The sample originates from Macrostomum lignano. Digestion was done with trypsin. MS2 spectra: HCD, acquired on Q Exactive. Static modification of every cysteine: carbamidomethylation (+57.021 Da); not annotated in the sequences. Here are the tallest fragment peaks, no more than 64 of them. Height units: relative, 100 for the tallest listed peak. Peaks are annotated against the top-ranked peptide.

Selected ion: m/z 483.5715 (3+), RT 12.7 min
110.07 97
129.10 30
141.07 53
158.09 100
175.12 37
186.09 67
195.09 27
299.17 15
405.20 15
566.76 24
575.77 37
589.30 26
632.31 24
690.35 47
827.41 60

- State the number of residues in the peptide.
  A total of 13 residues.

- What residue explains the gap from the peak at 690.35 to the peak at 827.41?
  They sit 137.06 apart, and that matches histidine (H) (residue mass 137.06).

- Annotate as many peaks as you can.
  175.12 -> y1, 589.30 -> y5, 690.35 -> y6, 827.41 -> y7, 575.77 -> y10(2+), 632.31 -> y11(2+), 186.09 -> b2, 299.17 -> b3, 405.20 -> y7-H2O(2+), 566.76 -> y10-H2O(2+), 158.09 -> a2, 195.09 -> GH internal, 110.07 -> immonium H

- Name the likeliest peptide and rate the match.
  NAIEGHHTQATNR, 99%